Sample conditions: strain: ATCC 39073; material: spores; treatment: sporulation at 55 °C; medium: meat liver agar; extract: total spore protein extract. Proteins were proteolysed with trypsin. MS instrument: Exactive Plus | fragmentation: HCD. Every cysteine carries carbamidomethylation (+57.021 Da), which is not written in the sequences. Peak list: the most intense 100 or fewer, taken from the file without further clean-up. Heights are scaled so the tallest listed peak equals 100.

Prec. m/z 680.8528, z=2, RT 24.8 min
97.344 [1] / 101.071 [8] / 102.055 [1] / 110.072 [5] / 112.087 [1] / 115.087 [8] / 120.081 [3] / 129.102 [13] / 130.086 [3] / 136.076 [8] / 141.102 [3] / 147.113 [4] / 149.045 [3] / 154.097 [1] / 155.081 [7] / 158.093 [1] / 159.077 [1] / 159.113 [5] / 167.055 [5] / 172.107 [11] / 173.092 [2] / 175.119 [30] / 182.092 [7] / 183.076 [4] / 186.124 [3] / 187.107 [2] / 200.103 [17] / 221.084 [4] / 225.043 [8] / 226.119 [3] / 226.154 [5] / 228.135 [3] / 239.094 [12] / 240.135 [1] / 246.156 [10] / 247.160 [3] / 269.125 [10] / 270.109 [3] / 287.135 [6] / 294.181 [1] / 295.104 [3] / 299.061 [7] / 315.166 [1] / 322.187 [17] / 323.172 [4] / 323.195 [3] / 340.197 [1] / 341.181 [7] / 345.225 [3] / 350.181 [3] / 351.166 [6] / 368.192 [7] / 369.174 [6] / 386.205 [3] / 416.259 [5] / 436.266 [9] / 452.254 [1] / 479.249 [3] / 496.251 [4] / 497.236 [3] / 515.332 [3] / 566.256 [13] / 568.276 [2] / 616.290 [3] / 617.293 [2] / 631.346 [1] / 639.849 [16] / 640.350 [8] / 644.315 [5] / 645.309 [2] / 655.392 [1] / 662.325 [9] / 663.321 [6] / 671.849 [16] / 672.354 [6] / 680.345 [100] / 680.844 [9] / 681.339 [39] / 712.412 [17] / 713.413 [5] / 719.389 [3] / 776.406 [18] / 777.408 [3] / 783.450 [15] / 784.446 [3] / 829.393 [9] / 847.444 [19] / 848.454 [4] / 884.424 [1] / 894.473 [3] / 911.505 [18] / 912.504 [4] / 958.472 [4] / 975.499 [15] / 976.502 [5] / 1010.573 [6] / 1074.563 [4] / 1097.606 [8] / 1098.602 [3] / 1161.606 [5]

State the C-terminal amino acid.
R (arginine).

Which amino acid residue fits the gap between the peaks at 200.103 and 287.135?
Peak-to-peak difference 87.032; matches serine (S), residue mass 87.032.

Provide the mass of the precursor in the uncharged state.
(m/z − 1.00728) × 2 = 1359.691 Da.

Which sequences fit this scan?
QASVQAGGM[+15.9949]VAVAR (confidence 99%)

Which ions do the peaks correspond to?
| m/z | ion |
|---|---|
| 101.071 | a1 |
| 112.087 | Imm-R-NH3 |
| 158.093 | y1-NH3 |
| 159.077 | internal AS |
| 159.113 | internal SV-CO |
| 172.107 | a2 |
| 175.119 | y1 |
| 182.092 | b2-H2O |
| 183.076 | b2-NH3 |
| 187.107 | internal SV |
| 200.103 | b2 |
| 228.135 | internal VQ |
| 246.156 | y2 |
| 247.160 | y2 iso1 |
| 269.125 | b3-H2O |
| 270.109 | b3-NH3 |
| 287.135 | b3 |
| 315.166 | internal SVQ |
| 345.225 | y3 |
| 368.192 | b4-H2O |
| 369.174 | b4-NH3 |
| 386.205 | b4 |
| 416.259 | y4 |
| 496.251 | b5-H2O |
| 497.236 | b5-NH3 |
| 515.332 | y5 |
| 568.276 | b6-NH3 |
| 655.392 | y7-CH4SO |
| 671.849 | p-H2O++ |
| 672.354 | p-H2O++ iso1 |
| 712.412 | y8-CH4SO |
| 713.413 | y8-CH4SO iso1 |
| 719.389 | y7 |
| 776.406 | y8 |
| 777.408 | y8 iso1 |
| 783.450 | y9-CH4SO |
| 784.446 | y9-CH4SO iso1 |
| 847.444 | y9 |
| 848.454 | y9 iso1 |
| 911.505 | y10-CH4SO |
| 912.504 | y10-CH4SO iso1 |
| 958.472 | y10-NH3 |
| 975.499 | y10 |
| 976.502 | y10 iso1 |
| 1010.573 | y11-CH4SO |
| 1074.563 | y11 |
| 1097.606 | y12-CH4SO |
| 1098.602 | y12-CH4SO iso1 |
| 1161.606 | y12 |

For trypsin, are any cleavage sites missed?
Zero missed sites.

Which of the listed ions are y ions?
y1, y2, y3, y4, y5, y7, y8, y9, y10, y11 and y12.

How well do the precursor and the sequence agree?
Expected m/z 680.8537; deviation -1.3 ppm.